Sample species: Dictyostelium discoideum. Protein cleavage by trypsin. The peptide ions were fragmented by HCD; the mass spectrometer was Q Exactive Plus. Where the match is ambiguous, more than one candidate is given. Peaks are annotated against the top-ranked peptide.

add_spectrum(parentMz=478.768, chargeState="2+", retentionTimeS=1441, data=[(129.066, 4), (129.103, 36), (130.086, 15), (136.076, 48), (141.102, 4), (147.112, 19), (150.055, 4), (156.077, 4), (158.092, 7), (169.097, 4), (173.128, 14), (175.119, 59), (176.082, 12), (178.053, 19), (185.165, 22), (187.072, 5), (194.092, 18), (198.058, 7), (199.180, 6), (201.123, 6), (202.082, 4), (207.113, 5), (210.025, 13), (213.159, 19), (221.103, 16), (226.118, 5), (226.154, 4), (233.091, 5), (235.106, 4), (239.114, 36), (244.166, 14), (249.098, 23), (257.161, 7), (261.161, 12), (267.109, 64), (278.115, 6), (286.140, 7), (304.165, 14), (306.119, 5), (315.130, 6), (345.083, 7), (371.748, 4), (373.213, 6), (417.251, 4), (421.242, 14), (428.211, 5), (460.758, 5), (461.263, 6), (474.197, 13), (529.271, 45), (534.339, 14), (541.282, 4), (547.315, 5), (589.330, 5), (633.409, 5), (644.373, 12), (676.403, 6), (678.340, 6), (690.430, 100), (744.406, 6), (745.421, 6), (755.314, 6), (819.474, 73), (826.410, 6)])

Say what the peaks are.
y1 (175.119) | y4 (534.339) | y5 (633.409) | y6 (690.430) | y7 (819.474) | b2 (267.109) | y1-NH3 (158.092) | y2-NH3 (257.161) | b2-H2O (249.098) | b3-H2O (306.119) | a2 (239.114) | IV-CO internal (185.165) | EG internal (187.072) | IV internal (213.159) | FI internal (261.161) | EGV internal (286.140) | GVF internal (304.165) | GVFI internal (417.251)

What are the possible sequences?
HEGVFIVR [99%]